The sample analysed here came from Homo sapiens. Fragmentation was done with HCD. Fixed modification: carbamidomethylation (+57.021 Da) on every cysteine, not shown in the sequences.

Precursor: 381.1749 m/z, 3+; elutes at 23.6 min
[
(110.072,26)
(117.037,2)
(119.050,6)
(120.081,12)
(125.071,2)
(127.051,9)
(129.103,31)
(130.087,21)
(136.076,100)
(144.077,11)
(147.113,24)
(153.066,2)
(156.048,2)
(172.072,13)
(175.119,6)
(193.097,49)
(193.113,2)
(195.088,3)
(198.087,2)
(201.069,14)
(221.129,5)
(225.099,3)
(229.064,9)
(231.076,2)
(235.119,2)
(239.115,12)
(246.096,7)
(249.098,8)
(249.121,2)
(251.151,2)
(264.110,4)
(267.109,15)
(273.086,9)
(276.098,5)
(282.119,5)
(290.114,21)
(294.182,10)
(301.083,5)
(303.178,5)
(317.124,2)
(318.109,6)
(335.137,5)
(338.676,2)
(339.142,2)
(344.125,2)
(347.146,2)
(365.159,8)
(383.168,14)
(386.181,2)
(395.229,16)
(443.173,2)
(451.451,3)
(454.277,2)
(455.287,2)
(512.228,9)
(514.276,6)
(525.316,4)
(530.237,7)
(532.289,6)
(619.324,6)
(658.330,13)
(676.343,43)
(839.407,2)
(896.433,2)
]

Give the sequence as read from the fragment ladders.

Given a precursor m/z of 381.1749 and a charge of 3+, the neutral mass equals 1140.503 Da.

Series: y; read from: C-terminus; start: water plus a proton (19.018):
y1 147.113: +128.095 = K
y2 294.182: +147.069 = F
y3 395.229: +101.047 = T
y4 532.289: +137.060 = H
y5 619.324: +87.035 = S
y6 676.343: +57.019 = G
y7 839.407: +163.064 = Y
y8 896.433: +57.026 = G
From the final y ion to the full peptide (MH+): 245.08 = a gap (could be M + N, in either order)

From these steps alone: [gap 245.08]GYGSHTFK.

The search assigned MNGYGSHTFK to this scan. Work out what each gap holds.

245.08: MN, 245.083 by calculation
Calculated mass 1140.502 Da; observed 1140.503 Da.

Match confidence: 99%
Annotated peaks:
147.113	y1
294.182	y2
395.229	y3
532.289	y4
619.324	y5
676.343	y6
338.676	y6²⁺
839.407	y7
896.433	y8
129.103	y1-H2O
130.087	y1-NH3
514.276	y4-H2O
658.330	y6-H2O
229.064	b2-NH3
144.077	NG-CO internal
172.072	NG internal
225.099	SH internal
239.115	HT internal
264.110	GSH-H2O internal
282.119	GSH internal
335.137	NGY internal
383.168	GSHT internal
386.181	HTF internal
110.072	immonium H
120.081	immonium F
136.076	immonium Y